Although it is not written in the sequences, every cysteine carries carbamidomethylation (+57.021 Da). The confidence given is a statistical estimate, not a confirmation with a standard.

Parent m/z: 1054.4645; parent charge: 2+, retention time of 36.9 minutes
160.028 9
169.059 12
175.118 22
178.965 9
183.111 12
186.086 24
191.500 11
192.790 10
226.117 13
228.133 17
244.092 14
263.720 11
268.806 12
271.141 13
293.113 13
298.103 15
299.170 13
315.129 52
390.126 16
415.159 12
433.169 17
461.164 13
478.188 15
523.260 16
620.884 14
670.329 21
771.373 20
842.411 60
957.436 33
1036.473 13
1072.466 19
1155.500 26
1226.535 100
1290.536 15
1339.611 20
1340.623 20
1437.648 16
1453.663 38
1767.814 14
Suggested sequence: ANEYINIAM[+15.9949]DDATFYNAR [0.99]
Chemical formula: C91H134N24O32S
Precursor error: -8.2 ppm
Bond coverage: 11 of 17
Source protein: DUF6377 domain-containing protein (Fjoh_4332, A5FBS1)
Residues: 283-300
Protein's organism: Flavobacterium johnsoniae
Assigned peaks: y1 at 175.12, y4 at 523.26, y5 at 670.33, y6 at 771.37, y7 at 842.41, y8 at 957.44, y9 at 1072.47, y11 at 1290.54, b2 at 186.09, b3 at 315.13, b4 at 478.19, b9 at 1036.47, y10-CH4SO at 1155.50, y11-CH4SO at 1226.54, y13-CH4SO at 1453.66, b2-NH3 at 169.06, b3-NH3 at 298.10, b4-NH3 at 461.16, internal IN at 228.13, internal NE at 244.09, internal EY at 293.11, internal NIA at 299.17

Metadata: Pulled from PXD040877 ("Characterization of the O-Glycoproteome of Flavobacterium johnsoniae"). The sample was obtained from Flavobacterium johnsoniae UW101. The sample: strain: UW101; material: soluble fraction; extract: SDS-PAGE gel bands, trypsin digest. Proteolysis: trypsin. Spectrometer: Orbitrap Fusion Lumos.